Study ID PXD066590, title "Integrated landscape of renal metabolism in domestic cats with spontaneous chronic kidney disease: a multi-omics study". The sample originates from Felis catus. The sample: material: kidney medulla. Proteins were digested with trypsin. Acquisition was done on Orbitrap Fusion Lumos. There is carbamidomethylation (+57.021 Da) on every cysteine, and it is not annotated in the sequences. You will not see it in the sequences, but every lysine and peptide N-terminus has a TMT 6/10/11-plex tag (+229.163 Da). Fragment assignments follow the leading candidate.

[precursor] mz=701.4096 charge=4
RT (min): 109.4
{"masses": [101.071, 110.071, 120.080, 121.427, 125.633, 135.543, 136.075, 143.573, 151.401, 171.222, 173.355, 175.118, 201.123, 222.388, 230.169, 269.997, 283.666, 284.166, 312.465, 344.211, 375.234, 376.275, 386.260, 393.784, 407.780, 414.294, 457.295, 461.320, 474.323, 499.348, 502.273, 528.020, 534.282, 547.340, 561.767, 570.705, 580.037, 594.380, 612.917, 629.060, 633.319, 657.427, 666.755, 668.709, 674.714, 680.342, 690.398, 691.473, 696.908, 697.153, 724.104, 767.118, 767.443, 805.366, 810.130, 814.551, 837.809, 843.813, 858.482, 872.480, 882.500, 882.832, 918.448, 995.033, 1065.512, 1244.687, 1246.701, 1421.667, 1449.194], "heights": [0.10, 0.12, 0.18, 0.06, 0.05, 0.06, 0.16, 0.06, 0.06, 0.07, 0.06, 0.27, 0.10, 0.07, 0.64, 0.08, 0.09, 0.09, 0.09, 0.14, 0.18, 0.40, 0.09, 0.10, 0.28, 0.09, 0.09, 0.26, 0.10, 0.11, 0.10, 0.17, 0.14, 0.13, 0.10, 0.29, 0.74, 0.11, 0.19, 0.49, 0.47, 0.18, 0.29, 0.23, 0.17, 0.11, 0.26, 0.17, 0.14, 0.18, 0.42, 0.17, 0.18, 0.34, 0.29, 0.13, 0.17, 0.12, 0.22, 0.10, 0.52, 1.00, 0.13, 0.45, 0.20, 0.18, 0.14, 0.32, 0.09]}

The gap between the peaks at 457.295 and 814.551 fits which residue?
A residue mass of 357.258, that of lysine (K) with a TMT 6/10/11-plex tag, matches the observed gap of 357.256.

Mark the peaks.
175.118 (y1+ +R); 375.234 (y3+ +TV); 633.319 (y5+ +EE); 805.366 (y7+ +GD); 918.448 (y8+ +L); 1065.512 (y9+ +F); 1421.667 (y12+ +PMQ); 995.033 (y15++ +PIK); 344.211 (b1+ +N); 457.295 (b2+ +L); 814.551 (b3+ +K); 407.780 (b3++); 691.473 (b6++ +PIK); 461.320 (b6+++); 580.037 (b9+++ +PMQ); 629.060 (b10+++ +F); 666.755 (b11+++ +L); 724.104 (b13+++ +GD); 767.118 (b14+++ +E); 810.130 (b15+++ +E); 843.813 (b16+++ +T); 696.908 (precursor-H2O++++); 697.153 (precursor-NH3++++); 201.123 (TV internal); 101.071 (immonium Q); 120.080 (immonium F); 230.169 (cleaved tag)

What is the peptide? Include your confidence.
NLKPIKPMQFLGDEETVR
Confidence: 0.99

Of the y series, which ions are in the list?
y1, y3, y5, y7, y8, y9, y12 and y15.

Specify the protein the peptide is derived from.
Phosphoglycerate mutase (PGAM1, A0ABI7Y6N8), residues 301 to 318.